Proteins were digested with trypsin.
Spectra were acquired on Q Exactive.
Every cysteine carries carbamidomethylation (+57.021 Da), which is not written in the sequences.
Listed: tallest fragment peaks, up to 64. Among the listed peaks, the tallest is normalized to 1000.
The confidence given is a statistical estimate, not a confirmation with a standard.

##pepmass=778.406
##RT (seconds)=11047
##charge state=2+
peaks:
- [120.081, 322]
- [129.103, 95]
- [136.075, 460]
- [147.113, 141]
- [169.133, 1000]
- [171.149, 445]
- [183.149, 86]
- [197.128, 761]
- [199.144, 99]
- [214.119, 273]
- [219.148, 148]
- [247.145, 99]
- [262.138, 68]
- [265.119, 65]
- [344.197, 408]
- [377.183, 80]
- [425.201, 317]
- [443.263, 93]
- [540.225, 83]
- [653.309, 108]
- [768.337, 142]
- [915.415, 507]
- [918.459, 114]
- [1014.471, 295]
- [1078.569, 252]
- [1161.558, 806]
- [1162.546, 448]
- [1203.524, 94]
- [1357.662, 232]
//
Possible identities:
1. VVPVFVFDLDYDK - 0.99
Calculated mass: 1554.7970 Da
Explained intensity: 79%
Backbone bonds with an ion: 10 of 12
Order not shown by the fragments: P3-V4
Marked peaks: y1 +K (147.113) | y2 +D (262.138) | y3 +Y (425.201) | y4 +D (540.225) | y5 +L (653.309) | y6 +D (768.337) | y7 +F (915.415) | y8 +V (1014.471) | y9 +F (1161.558) | y11 +PV (1357.662) | b2 +VV (199.144) | y1-H2O (129.103) | a2 (171.149) | int. VP-CO (169.133) | int. VP (197.128) | int. PVF (344.197) | int. VPVF (443.263) | Imm-F (120.081) | Imm-Y (136.075)